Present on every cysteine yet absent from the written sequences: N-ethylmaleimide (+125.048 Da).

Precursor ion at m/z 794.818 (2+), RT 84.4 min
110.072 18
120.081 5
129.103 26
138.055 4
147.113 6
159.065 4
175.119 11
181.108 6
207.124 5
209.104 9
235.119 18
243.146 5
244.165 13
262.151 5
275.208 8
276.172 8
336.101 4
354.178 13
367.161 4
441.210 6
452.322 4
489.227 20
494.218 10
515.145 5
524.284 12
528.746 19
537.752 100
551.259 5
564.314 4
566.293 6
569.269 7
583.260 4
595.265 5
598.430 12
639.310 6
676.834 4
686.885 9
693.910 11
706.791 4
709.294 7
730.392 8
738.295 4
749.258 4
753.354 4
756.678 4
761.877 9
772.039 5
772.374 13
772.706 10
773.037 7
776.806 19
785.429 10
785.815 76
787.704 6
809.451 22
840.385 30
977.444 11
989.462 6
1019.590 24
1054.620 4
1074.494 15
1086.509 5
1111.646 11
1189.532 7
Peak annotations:
m/z 175.119: y(1)
m/z 262.151: y(2)
m/z 524.284: y(4)
m/z 639.310: y(5)
m/z 753.354: y(6)
m/z 840.385: y(7)
m/z 977.444: y(8)
m/z 489.227: y(8)^2
m/z 1074.494: y(9)
m/z 537.752: y(9)^2
m/z 1189.532: y(10)
m/z 595.265: y(10)^2
m/z 709.294: y(11)^2
m/z 515.145: b(3)
m/z 749.258: b(5)
m/z 528.746: y(9)-H2O^2
m/z 785.815: precursor-H2O^2
m/z 207.124: int PH-CO
m/z 235.119: int PH
m/z 110.072: Imm-H
Candidate sequences:
* (ac)-ECDPHSNDYVSR 90%
Formula: C65H93N19O26S; Theoretical neutral mass: 1587.6260 Da; Cleavages seen: 10 of 11; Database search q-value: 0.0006; Species: Drosophila melanogaster; Neutral mass: 1587.621 Da; Order not shown by the fragments: Y9-V10

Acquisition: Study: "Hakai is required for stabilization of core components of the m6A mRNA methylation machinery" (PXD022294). Sample: Drosophila melanogaster. The sample: strain: S2R+; material: cells; genotype: control knockdown (lacZ dsRNA). Enzyme used for proteolysis: trypsin. Acquired on Q Exactive Plus with HCD.